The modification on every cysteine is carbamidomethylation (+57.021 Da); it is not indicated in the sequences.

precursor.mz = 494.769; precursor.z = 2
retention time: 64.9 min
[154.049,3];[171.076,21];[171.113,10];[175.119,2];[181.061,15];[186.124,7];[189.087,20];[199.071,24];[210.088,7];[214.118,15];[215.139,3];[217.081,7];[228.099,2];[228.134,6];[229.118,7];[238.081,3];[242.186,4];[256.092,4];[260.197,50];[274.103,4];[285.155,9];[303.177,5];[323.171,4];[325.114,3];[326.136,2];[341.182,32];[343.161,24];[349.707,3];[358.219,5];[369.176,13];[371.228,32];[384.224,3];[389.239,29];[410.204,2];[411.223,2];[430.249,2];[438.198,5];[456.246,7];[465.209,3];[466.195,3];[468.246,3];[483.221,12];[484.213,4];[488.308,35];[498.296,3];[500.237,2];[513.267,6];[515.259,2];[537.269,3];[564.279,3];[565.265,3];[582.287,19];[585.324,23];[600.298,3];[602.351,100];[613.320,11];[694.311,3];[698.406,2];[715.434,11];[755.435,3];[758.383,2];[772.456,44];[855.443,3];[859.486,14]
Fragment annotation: 602.351 (y5); 260.197 (y2); 772.456 (y7); 488.308 (y4); 371.228 (y3-H2O); 389.239 (y3); 343.161 (int NVE); 199.071 (b2-H2O); 585.324 (y5-NH3); 189.087 (a2); 582.287 (b6-H2O); 214.118 (int NV); 859.486 (y8); 369.176 (b4-H2O); 483.221 (b5-H2O); 715.434 (y6); 171.113 (int GL); 285.155 (int GLN); 217.081 (b2); 186.124 (int NV-CO); 229.118 (int VE); 456.246 (int LNVE); 228.134 (int LN); 358.219 (y6 2+); 256.092 (b3-H2O); 242.186 (y2-H2O); 274.103 (b3); 755.435 (y7-NH3); 349.707 (y6-NH3 2+); 384.224 (int GLNV); 600.298 (b6); 698.406 (y6-NH3); 430.249 (y8 2+)
Likeliest peptide: ESGLNVEIK
Confidence in the match: very strong
Molecular formula: C42H73N11O16
Explained intensity: 77%
Backbone bonds with an ion: 7 of 8
Source protein: Elongation factor Ts (tsf, O66930)
Protein positions: 272-280
Organism: Aquifex aeolicus
Measured neutral mass: 987.523 Da

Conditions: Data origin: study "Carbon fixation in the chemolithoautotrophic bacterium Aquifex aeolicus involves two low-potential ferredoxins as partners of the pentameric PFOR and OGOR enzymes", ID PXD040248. organism=Aquifex aeolicus. Sample conditions: strain: VF5; material: cells; medium: SME mineral medium with thiosulfate under H2/CO2; time: late exponential phase; extract: total protein extract (5% SDS), S-Trap digestion. The digesting enzyme was trypsin. Spectra were recorded on Q Exactive using HCD fragmentation.